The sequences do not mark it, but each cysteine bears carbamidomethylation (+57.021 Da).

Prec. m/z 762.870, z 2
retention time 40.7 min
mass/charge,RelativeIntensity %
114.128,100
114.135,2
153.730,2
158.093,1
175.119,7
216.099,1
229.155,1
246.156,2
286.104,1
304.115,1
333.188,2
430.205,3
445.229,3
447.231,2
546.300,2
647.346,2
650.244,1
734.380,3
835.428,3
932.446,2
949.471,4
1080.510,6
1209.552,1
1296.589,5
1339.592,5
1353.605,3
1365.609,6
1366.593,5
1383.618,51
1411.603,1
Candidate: (+28.03)-LSSEMNTSTVNSAR [0.90]
Theoretical neutral mass: 1523.7250 Da
Matched intensity: 94%
Bonds covered: 13 of 13
From protein: Lamin-B1 (Lmnb1, P14733)
Residues: 278-291
Precursor neutral mass: 1523.725 Da
Order taken from the database: none
Explained peaks: 114.128 a(1); 158.093 y(1)-NH3; 175.119 y(1); 216.099 int(NT); 229.155 b(2); 246.156 y(2); 286.104 int(SSE-H2O); 304.115 int(SSE); 333.188 y(3); 430.205 y(4)-NH3; 445.229 b(4); 447.231 y(4); 546.300 y(5); 647.346 y(6); 734.380 y(7); 835.428 y(8); 932.446 y(9)-NH3; 949.471 y(9); 1080.510 y(10); 1209.552 y(11); 1296.589 y(12); 1365.609 y(13)-H2O; 1366.593 y(13)-NH3; 1383.618 y(13)

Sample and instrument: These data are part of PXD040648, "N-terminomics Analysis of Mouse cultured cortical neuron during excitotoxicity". The material is from Mus musculus. Conditions of this sample: strain: C57BL/6; material: primary cortical neurons (embryonic, 7 days in vitro); medium: neurobasal medium with B27; extract: N-terminal peptide enrichment (TAILS); fraction: fraction 1. The digest was prepared with trypsin. How were the spectra acquired? On LTQ Orbitrap, using HCD.